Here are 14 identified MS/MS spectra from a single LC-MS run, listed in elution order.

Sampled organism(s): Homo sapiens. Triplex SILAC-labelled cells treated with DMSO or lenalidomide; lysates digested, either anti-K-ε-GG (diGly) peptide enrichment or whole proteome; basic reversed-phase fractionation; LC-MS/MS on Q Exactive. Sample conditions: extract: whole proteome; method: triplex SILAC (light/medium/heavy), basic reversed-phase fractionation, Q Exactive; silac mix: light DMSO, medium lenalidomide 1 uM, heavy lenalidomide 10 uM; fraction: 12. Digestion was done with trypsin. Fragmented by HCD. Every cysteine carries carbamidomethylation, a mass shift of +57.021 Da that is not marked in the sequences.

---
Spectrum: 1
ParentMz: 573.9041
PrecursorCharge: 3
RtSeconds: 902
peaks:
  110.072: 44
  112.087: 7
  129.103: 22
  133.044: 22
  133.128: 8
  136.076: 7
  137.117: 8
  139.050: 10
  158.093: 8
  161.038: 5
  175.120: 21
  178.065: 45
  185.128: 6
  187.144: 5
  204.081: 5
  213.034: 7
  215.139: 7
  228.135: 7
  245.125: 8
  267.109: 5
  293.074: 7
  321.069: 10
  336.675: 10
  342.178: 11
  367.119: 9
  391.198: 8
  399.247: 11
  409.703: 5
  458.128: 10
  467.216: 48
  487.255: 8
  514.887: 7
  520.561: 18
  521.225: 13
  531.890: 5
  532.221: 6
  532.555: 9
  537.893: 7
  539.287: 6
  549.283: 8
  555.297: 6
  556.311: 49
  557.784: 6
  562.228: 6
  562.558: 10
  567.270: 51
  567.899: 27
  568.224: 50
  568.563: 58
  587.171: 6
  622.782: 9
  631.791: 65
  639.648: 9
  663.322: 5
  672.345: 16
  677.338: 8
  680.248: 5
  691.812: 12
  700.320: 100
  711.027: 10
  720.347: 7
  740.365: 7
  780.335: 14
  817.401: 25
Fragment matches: 175.120 -> y1, 549.283 -> y5, 663.322 -> y6, 720.347 -> y7, 817.401 -> y8, 487.255 -> y9 2+, 567.270 -> y10 2+, 631.791 -> y11 2+, 700.320 -> y12 2+, 467.216 -> y12 3+, 780.335 -> y13 2+, 520.561 -> y13 3+, 321.069 -> b2, 458.128 -> b3, 587.171 -> b4, 680.248 -> b11 2+, 158.093 -> y1-NH3, 245.125 -> y2-NH3, 622.782 -> y11-H2O 2+, 691.812 -> y12-NH3 2+, 133.044 -> a1, 293.074 -> a2, 567.899 -> prec-H2O 3+, 568.224 -> prec-NH3 3+, 267.109 -> internal HE, 110.072 -> Imm-H, 112.087 -> Imm-R-NH3, 568.563 -> prec-NH3 3+ M+1
Suggested sequence: CCHECRPGNGMVSR
Confidence: 0.99

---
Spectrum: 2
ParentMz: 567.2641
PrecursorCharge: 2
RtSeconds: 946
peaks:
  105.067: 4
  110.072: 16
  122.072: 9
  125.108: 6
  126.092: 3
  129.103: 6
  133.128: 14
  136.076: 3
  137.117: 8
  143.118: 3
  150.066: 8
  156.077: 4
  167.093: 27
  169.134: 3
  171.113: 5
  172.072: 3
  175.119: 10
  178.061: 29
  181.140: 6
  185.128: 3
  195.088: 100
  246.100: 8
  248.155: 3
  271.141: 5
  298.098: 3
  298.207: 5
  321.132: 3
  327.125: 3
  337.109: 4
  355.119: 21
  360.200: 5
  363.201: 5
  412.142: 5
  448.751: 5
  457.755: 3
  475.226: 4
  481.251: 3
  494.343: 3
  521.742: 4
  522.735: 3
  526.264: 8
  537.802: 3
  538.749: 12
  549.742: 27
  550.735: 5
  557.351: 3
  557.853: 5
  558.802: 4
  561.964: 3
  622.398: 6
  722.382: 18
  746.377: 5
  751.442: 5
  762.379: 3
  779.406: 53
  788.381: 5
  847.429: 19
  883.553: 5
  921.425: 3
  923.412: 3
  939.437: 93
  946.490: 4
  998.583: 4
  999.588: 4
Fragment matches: 175.119 -> y1, 363.201 -> y3, 526.264 -> y4, 722.382 -> y6, 779.406 -> y7, 939.437 -> y8, 538.749 -> y9 2+, 195.088 -> b2, 355.119 -> b3, 412.142 -> b4, 762.379 -> y7-NH3, 921.425 -> y8-H2O, 337.109 -> b3-H2O, 167.093 -> a2, 327.125 -> a3, 298.098 -> internal HC, 110.072 -> Imm-H, 136.076 -> Imm-Y
Suggested sequence: GHCGPVYSTR
Confidence: 0.99

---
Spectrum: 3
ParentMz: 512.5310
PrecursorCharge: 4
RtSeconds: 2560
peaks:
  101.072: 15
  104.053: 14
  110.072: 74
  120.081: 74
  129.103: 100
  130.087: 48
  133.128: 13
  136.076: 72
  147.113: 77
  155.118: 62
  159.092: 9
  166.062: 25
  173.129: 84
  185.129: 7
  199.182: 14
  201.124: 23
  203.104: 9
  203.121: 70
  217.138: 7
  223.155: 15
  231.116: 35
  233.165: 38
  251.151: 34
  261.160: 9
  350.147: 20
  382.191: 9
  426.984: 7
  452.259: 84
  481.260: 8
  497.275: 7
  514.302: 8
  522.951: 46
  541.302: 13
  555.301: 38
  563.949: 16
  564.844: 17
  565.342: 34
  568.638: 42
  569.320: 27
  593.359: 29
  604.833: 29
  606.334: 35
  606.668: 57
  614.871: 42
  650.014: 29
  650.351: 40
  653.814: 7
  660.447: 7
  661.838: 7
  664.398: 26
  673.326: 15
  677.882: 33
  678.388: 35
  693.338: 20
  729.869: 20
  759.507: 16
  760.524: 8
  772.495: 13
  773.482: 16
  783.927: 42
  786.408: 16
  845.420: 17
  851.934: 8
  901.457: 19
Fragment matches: 147.113 -> y1, 564.844 -> y10 2+, 677.882 -> y12 2+, 452.259 -> y12 3+, 783.927 -> y14 2+, 522.951 -> y14 3+, 568.638 -> y15 3+, 606.334 -> y16 3+, 650.014 -> y17 3+, 231.116 -> b2, 481.260 -> b4, 693.338 -> b6, 901.457 -> b16 2+, 129.103 -> y1-H2O, 130.087 -> y1-NH3, 203.121 -> a2, 350.147 -> internal HPD, 382.191 -> internal MIH, 104.053 -> Imm-M, 110.072 -> Imm-H, 606.668 -> y16 3+ M+1, 650.351 -> y17 3+ M+1, 678.388 -> y12 2+ M+1
Suggested sequence: VMIHPDPERRPSAMALVK
Confidence: 0.90

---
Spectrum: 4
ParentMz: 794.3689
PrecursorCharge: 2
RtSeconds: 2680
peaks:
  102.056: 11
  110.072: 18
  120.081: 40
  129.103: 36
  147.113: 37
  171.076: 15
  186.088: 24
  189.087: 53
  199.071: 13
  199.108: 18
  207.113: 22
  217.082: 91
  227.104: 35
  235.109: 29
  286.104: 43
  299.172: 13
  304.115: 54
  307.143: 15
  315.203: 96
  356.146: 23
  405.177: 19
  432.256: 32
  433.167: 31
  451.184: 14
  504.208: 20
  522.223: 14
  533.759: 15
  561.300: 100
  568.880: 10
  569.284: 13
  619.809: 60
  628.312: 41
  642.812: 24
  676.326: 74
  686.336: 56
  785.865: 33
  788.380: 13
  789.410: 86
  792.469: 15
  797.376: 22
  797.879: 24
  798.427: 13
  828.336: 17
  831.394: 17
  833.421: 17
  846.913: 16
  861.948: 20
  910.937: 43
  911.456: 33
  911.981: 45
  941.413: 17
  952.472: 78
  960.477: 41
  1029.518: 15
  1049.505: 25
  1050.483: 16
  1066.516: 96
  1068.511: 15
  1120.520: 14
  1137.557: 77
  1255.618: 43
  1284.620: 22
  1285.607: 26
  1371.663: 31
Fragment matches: 147.113 -> y1, 432.256 -> y3, 561.300 -> y4, 676.326 -> y5, 789.410 -> y6, 952.472 -> y7, 1066.516 -> y8, 533.759 -> y8 2+, 1137.557 -> y9, 569.284 -> y9 2+, 1284.620 -> y10, 642.812 -> y10 2+, 1371.663 -> y11, 686.336 -> y11 2+, 217.082 -> b2, 304.115 -> b3, 451.184 -> b4, 522.223 -> b5, 129.103 -> y1-H2O, 1049.505 -> y8-NH3, 1120.520 -> y9-NH3, 199.071 -> b2-H2O, 286.104 -> b3-H2O, 433.167 -> b4-H2O, 504.208 -> b5-H2O, 189.087 -> a2, 785.865 -> prec-NH3 2+, 186.088 -> internal AN, 207.113 -> internal SF-CO, 235.109 -> internal SF, 102.056 -> Imm-E, 120.081 -> Imm-F
Suggested sequence: SESFANYIDEREK
Confidence: 0.99

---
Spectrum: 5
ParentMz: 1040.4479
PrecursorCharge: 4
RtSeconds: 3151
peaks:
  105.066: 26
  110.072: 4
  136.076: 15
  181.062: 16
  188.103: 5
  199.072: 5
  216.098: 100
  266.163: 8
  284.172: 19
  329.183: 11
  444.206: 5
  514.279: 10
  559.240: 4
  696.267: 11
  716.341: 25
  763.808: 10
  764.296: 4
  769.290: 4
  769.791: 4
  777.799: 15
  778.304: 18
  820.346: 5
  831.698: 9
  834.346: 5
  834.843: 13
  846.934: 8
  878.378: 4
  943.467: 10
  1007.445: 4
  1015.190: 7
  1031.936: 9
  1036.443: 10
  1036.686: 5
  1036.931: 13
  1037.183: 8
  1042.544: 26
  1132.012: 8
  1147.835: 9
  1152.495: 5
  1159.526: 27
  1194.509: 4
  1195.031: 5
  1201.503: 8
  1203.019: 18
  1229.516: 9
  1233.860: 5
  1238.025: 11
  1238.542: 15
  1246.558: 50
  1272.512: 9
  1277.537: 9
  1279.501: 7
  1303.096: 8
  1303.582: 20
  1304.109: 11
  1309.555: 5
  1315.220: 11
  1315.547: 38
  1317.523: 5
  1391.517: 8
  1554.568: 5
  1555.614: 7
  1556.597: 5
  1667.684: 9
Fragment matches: 284.172 -> y2, 514.279 -> y4, 716.341 -> y6, 943.467 -> y8, 1159.526 -> y10, 1203.019 -> y22 2+, 1246.558 -> y23 2+, 1303.096 -> y24 2+, 1277.537 -> y34 3+, 1315.220 -> y35 3+, 216.098 -> b2, 329.183 -> b3, 444.206 -> b4, 559.240 -> b5, 1391.517 -> b12, 696.267 -> b12 2+, 1554.568 -> b13, 777.799 -> b13 2+, 1667.684 -> b14, 834.346 -> b14 2+, 266.163 -> y2-H2O, 1194.509 -> y22-NH3 2+, 1238.025 -> y23-NH3 2+, 199.072 -> b2-NH3, 769.290 -> b13-NH3 2+, 188.103 -> a2, 110.072 -> Imm-H, 136.076 -> Imm-Y, 769.791 -> b13-NH3 2+ M+1, 778.304 -> b13 2+ M+1, 1315.547 -> y35 3+ M+1
Suggested sequence: SQLDDCPRDSGCYISSGNSDNGKEDLESENLSDMVHK
Confidence: 0.90

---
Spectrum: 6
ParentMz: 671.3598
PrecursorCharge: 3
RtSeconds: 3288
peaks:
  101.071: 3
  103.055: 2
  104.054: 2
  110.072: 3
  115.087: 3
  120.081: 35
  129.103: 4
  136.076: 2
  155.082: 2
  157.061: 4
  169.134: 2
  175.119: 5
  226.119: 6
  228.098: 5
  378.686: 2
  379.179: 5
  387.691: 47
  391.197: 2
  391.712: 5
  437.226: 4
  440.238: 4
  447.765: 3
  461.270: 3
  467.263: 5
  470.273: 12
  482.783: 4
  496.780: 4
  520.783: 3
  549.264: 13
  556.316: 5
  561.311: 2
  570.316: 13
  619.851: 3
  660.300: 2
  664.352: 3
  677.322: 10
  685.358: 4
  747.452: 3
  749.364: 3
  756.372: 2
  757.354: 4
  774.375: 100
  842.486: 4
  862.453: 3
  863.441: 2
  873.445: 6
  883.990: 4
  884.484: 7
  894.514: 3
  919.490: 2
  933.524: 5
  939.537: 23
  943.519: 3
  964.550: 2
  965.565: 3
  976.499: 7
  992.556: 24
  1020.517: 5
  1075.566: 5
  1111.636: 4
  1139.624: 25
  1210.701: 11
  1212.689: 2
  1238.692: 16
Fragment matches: 175.119 -> y1, 391.197 -> y3, 549.264 -> y5, 677.322 -> y6, 774.375 -> y7, 387.691 -> y7 2+, 873.445 -> y8, 437.226 -> y8 2+, 1020.517 -> y9, 664.352 -> y12 2+, 883.990 -> y16 2+, 685.358 -> b7, 391.712 -> b8 2+, 440.238 -> b9 2+, 992.556 -> b10, 496.780 -> b10 2+, 1139.624 -> b11, 570.316 -> b11 2+, 1238.692 -> b12, 619.851 -> b12 2+, 660.300 -> y6-NH3, 756.372 -> y7-H2O, 757.354 -> y7-NH3, 378.686 -> y7-H2O 2+, 379.179 -> y7-NH3 2+, 157.061 -> b2-H2O, 228.098 -> b3-H2O, 561.311 -> b11-H2O 2+, 1111.636 -> a11, 1210.701 -> a12, 226.119 -> internal PQ, 101.071 -> Imm-Q, 120.081 -> Imm-F, 884.484 -> y16 2+ M+1
Suggested sequence: SSAPSRVPPLFVPQGTSER
Confidence: 0.99

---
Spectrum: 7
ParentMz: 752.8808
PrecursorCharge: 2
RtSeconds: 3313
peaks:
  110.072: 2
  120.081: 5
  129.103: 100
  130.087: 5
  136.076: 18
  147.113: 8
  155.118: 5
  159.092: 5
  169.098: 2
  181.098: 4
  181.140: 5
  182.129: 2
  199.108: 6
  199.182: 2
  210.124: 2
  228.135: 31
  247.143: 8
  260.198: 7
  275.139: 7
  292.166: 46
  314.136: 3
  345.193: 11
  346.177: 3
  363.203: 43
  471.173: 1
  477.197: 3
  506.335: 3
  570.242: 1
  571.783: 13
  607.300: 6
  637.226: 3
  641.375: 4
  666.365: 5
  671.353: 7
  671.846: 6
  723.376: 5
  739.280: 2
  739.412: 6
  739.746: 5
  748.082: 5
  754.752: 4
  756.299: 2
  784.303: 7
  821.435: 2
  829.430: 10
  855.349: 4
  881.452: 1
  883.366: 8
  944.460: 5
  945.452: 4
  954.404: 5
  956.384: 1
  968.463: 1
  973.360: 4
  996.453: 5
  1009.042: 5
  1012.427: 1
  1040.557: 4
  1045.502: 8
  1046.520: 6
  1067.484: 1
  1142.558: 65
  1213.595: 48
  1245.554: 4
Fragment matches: 147.113 -> y1, 260.198 -> y2, 506.335 -> y4, 666.365 -> y5, 829.430 -> y6, 944.460 -> y7, 1045.502 -> y8, 1142.558 -> y9, 571.783 -> y9 2+, 1213.595 -> y10, 607.300 -> y10 2+, 671.353 -> y11 2+, 292.166 -> b2, 363.203 -> b3, 1245.554 -> b10, 129.103 -> y1-H2O, 130.087 -> y1-NH3, 275.139 -> b2-NH3, 345.193 -> b3-H2O, 346.177 -> b3-NH3, 169.098 -> internal AP, 181.098 -> internal PT-H2O, 199.108 -> internal PT, 247.143 -> internal FV, 314.136 -> internal PTD, 471.173 -> internal YCF, 477.197 -> internal PTDY, 570.242 -> internal YCFV, 637.226 -> internal PTDYC, 784.303 -> internal PTDYCF, 120.081 -> Imm-F, 136.076 -> Imm-Y
Suggested sequence: YKAPTDYCFVLK
Confidence: 0.99

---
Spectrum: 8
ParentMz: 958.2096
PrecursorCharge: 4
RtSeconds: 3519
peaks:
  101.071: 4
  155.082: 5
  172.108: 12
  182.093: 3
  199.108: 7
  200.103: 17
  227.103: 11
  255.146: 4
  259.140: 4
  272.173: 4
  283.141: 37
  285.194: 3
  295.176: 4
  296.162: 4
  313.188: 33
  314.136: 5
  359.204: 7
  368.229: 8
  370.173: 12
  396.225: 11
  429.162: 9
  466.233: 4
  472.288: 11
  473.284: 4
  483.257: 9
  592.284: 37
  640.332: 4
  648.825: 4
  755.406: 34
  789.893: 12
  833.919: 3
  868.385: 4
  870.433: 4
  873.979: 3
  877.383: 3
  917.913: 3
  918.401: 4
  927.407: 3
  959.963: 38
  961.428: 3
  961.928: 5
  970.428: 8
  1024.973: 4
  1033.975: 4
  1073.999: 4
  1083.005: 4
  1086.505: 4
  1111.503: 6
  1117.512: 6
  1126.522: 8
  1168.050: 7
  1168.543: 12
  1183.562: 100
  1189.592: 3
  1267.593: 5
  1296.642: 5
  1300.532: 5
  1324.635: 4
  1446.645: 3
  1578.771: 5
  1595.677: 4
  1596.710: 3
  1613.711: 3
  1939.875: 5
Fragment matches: 272.173 -> y2, 359.204 -> y3, 472.288 -> y4, 755.406 -> y7, 870.433 -> y8, 1086.505 -> y10, 1183.562 -> y11, 592.284 -> y11 2+, 1296.642 -> y12, 648.825 -> y12 2+, 1578.771 -> y15, 789.893 -> y15 2+, 200.103 -> b2, 313.188 -> b3, 1083.005 -> b20 2+, 1126.522 -> b21 2+, 1267.593 -> b24 2+, 255.146 -> y2-NH3, 182.093 -> b2-H2O, 295.176 -> b3-H2O, 296.162 -> b3-NH3, 1595.677 -> b14-NH3, 1073.999 -> b20-H2O 2+, 1117.512 -> b21-H2O 2+, 101.071 -> a1, 172.108 -> a2, 285.194 -> a3, 155.082 -> internal PG, 199.108 -> internal PE-CO, 227.103 -> internal PE, 283.141 -> internal PGQ, 314.136 -> internal PES, 370.173 -> internal SPGQ, 396.225 -> internal PGQI, 429.162 -> internal PESD
Suggested sequence: QAIPESEAEDQEREPPSATVSPGQIPESDPADLSPR
Confidence: 0.90

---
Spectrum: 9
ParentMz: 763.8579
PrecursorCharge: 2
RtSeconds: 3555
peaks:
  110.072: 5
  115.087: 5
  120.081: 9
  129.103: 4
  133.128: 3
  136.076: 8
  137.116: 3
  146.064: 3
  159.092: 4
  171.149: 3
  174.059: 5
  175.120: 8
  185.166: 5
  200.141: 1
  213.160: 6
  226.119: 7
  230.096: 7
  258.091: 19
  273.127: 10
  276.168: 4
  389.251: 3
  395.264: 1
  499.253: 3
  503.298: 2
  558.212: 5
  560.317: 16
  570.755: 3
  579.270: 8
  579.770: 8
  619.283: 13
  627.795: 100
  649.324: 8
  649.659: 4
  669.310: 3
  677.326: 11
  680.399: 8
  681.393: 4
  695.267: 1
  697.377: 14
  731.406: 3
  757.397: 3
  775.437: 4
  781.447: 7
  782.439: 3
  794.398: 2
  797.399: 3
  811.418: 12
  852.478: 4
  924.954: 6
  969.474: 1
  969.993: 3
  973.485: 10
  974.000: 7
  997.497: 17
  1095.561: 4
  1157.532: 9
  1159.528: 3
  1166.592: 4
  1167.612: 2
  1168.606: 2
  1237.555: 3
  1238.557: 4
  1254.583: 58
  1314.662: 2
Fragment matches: 175.120 -> y1, 276.168 -> y2, 389.251 -> y3, 503.298 -> y4, 560.317 -> y5, 697.377 -> y6, 811.418 -> y7, 997.497 -> y8, 499.253 -> y8 2+, 1157.532 -> y9, 579.270 -> y9 2+, 1254.583 -> y10, 627.795 -> y10 2+, 677.326 -> y11 2+, 174.059 -> b1, 273.127 -> b2, 794.398 -> y7-NH3, 570.755 -> y9-NH3 2+, 1237.555 -> y10-NH3, 619.283 -> y10-NH3 2+, 146.064 -> a1, 230.096 -> internal PC-CO, 258.091 -> internal PC, 558.212 -> internal PCWN, 110.072 -> Imm-H, 159.092 -> Imm-W, 579.770 -> y9 2+ M+1, 1238.557 -> y10-NH3 M+1
Suggested sequence: [Acetyl]-MVPCWNHGNITR
Confidence: 0.99

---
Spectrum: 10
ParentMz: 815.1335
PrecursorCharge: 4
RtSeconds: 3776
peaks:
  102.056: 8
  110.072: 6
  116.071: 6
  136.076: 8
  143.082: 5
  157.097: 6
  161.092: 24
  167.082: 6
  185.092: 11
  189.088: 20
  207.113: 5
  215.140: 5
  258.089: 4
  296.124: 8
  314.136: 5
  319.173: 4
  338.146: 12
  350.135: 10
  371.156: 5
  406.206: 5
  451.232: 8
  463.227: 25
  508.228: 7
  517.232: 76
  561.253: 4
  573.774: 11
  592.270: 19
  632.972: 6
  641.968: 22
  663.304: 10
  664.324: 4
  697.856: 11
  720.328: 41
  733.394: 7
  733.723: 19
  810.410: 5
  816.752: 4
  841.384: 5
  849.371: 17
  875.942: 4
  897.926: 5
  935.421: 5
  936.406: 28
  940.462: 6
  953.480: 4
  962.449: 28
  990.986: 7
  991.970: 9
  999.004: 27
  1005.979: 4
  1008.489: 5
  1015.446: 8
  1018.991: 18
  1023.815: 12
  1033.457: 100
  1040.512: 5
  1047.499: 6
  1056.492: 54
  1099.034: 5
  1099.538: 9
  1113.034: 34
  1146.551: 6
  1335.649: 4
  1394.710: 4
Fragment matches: 319.173 -> y3, 406.206 -> y4, 463.227 -> y5, 592.270 -> y6, 663.304 -> y7, 720.328 -> y8, 849.371 -> y9, 936.406 -> y10, 1033.457 -> y11, 517.232 -> y11 2+, 1146.551 -> y12, 573.774 -> y12 2+, 1023.815 -> y29 3+, 189.088 -> b2, 935.421 -> b17 2+, 991.970 -> b18 2+, 1056.492 -> b19 2+, 1113.034 -> b20 2+, 1015.446 -> y11-H2O, 508.228 -> y11-H2O 2+, 161.092 -> a2, 157.097 -> internal SP-CO, 167.082 -> internal SP-H2O, 185.092 -> internal SP, 258.089 -> internal PC, 296.124 -> internal PSE-H2O, 314.136 -> internal PSE, 371.156 -> internal PSEG, 102.056 -> Imm-E, 110.072 -> Imm-H
Suggested sequence: TSPCSMISAHSPRPLSCLELPSEGAEGSGSR
Confidence: 0.90

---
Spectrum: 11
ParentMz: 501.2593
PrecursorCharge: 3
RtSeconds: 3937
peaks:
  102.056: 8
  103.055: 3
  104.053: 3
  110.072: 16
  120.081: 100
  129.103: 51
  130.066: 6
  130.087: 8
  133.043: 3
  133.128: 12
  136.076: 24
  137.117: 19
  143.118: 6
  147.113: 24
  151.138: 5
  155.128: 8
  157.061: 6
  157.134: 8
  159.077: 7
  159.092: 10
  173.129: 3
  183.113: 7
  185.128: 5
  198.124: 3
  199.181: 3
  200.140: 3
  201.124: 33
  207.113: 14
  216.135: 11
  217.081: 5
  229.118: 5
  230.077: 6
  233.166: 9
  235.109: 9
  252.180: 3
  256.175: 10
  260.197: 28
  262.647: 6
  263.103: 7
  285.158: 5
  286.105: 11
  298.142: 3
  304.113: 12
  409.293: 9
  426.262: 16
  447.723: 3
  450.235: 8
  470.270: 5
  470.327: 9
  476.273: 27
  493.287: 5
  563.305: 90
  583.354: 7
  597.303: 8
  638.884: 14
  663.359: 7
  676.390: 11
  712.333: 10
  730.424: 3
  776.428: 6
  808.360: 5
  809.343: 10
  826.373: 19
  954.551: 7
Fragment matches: 147.113 -> y1, 260.197 -> y2, 476.273 -> y4, 563.305 -> y5, 676.390 -> y6, 216.135 -> b2, 450.235 -> b4, 597.303 -> b5, 712.333 -> b6, 826.373 -> b7, 129.103 -> y1-H2O, 130.087 -> y1-NH3, 198.124 -> b2-H2O, 285.158 -> b3-H2O, 808.360 -> b7-H2O, 809.343 -> b7-NH3, 173.129 -> internal IS-CO, 183.113 -> internal IS-H2O, 201.124 -> internal IS, 207.113 -> internal SF-CO, 217.081 -> internal SE, 230.077 -> internal DN, 235.109 -> internal SF, 263.103 -> internal FD, 286.105 -> internal SSE-H2O, 304.113 -> internal SSE, 102.056 -> Imm-E, 120.081 -> Imm-F
Suggested sequence: SKSFFDNISSELK
Confidence: 0.99

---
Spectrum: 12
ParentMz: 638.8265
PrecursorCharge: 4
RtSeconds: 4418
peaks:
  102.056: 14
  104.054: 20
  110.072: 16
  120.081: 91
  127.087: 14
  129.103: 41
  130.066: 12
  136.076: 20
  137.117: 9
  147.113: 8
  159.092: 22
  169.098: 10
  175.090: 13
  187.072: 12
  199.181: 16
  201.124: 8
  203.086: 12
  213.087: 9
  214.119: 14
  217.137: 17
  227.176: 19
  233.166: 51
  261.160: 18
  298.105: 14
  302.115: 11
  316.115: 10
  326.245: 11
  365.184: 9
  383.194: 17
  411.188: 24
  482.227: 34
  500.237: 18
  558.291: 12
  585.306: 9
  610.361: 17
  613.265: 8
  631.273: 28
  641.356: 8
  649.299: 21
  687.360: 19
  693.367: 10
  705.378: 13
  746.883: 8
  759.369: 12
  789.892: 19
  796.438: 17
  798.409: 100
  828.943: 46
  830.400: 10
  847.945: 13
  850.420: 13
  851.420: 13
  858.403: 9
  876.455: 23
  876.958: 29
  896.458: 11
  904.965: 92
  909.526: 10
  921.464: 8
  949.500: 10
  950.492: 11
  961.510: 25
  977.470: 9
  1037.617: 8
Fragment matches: 147.113 -> y1, 610.361 -> y5, 796.438 -> y6, 909.526 -> y7, 1037.617 -> y8, 705.378 -> y11 2+, 798.409 -> y13 2+, 847.945 -> y14 2+, 876.455 -> y15 2+, 904.965 -> y16 2+, 961.510 -> y17 2+, 187.072 -> b2, 316.115 -> b3, 500.237 -> b5, 631.273 -> b6, 858.403 -> b9, 129.103 -> y1-H2O, 789.892 -> y13-NH3 2+, 896.458 -> y16-NH3 2+, 298.105 -> b3-H2O, 411.188 -> b4-H2O, 482.227 -> b5-H2O, 613.265 -> b6-H2O, 102.056 -> a1, 175.090 -> internal AM-CO, 203.086 -> internal AM, 214.119 -> internal GGV, 104.054 -> Imm-M, 120.081 -> Imm-F, 159.092 -> Imm-W, 876.958 -> y15 2+ M+1
Suggested sequence: EGEIAMLGGVGEENEKLWSFTKK
Confidence: 0.99

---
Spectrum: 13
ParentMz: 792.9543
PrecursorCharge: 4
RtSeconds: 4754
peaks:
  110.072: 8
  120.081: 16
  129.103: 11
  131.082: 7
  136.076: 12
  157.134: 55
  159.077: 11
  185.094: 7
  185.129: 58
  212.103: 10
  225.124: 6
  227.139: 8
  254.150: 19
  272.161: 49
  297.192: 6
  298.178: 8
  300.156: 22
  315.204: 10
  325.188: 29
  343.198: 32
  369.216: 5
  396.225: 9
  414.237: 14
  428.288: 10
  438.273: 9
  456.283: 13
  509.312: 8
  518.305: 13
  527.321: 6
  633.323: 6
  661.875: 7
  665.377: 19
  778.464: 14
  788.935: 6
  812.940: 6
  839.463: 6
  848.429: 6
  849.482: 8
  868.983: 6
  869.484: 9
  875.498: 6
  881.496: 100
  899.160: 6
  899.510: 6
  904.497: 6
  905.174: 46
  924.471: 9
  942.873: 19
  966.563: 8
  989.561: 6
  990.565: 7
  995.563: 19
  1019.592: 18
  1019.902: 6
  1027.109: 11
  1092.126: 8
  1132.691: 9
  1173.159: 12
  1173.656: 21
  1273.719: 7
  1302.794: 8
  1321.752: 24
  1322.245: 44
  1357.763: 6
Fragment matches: 518.305 -> y5, 665.377 -> y6, 778.464 -> y7, 1019.592 -> y9, 1132.691 -> y10, 1302.794 -> y12, 1027.109 -> y18 2+, 1173.159 -> y20 2+, 1321.752 -> y23 2+, 881.496 -> y23 3+, 905.174 -> y24 3+, 942.873 -> y25 3+, 966.563 -> y26 3+, 995.563 -> y27 3+, 185.129 -> b2, 272.161 -> b3, 343.198 -> b4, 456.283 -> b5, 527.321 -> b6, 129.103 -> y1-H2O, 254.150 -> b3-H2O, 325.188 -> b4-H2O, 438.273 -> b5-H2O, 509.312 -> b6-H2O, 157.134 -> a2, 315.204 -> a4, 428.288 -> a5, 131.082 -> internal AS-CO, 159.077 -> internal AS, 185.094 -> internal PS, 298.178 -> internal PSI, 369.216 -> internal LAPS, 110.072 -> Imm-H, 120.081 -> Imm-F, 136.076 -> Imm-Y, 1173.656 -> y20 2+ M+1, 1322.245 -> y23 2+ M+1
Suggested sequence: LASALAPSIYEHEDIKKGILLQLFGGTRK
Confidence: 0.90

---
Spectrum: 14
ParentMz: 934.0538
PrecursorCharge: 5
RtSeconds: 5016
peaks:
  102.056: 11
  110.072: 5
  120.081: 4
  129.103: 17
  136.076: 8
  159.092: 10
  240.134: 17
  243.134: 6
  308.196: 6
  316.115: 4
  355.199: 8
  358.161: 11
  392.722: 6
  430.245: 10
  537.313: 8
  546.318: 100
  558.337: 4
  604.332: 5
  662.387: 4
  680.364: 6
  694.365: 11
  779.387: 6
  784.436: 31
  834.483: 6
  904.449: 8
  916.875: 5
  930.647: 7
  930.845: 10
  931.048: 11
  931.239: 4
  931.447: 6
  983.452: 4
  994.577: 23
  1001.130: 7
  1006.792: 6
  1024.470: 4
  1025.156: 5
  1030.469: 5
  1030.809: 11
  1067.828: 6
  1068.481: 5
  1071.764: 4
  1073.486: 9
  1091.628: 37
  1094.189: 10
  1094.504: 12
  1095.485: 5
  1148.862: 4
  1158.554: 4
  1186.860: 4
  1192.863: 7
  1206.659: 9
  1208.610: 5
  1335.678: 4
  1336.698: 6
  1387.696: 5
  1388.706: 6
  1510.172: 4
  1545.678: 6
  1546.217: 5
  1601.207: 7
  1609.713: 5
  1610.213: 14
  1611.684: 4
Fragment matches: 430.245 -> y3, 558.337 -> y4, 784.436 -> y6, 392.722 -> y6 2+, 994.577 -> y8, 1091.628 -> y9, 546.318 -> y9 2+, 1206.659 -> y10, 1335.678 -> y11, 1158.554 -> y20 2+, 834.483 -> b7, 1387.696 -> b11, 694.365 -> b11 2+, 1006.792 -> b25 3+, 1030.469 -> b26 3+, 1609.713 -> b27 2+, 1073.486 -> b27 3+, 129.103 -> y1-H2O, 537.313 -> y9-H2O 2+, 240.134 -> b2-H2O, 1024.470 -> b17-H2O 2+, 1601.207 -> b27-NH3 2+, 102.056 -> a1, 930.647 -> prec-NH3 5+, 243.134 -> internal EI, 308.196 -> internal PPI, 316.115 -> internal DAE, 355.199 -> internal PEK, 358.161 -> internal IED, 662.387 -> internal PPIPEK, 110.072 -> Imm-H, 120.081 -> Imm-F, 136.076 -> Imm-Y, 159.092 -> Imm-W, 930.845 -> prec-NH3 5+ M+1, 931.048 -> prec-NH3 5+ M+2, 1030.809 -> b26 3+ M+1, 1388.706 -> b11 M+1, 1610.213 -> b27 2+ M+1
Suggested sequence: EKQVLVHWGFYPDSYDTWVHSNDVDAEIEDPPIPEKPWK
Confidence: 0.90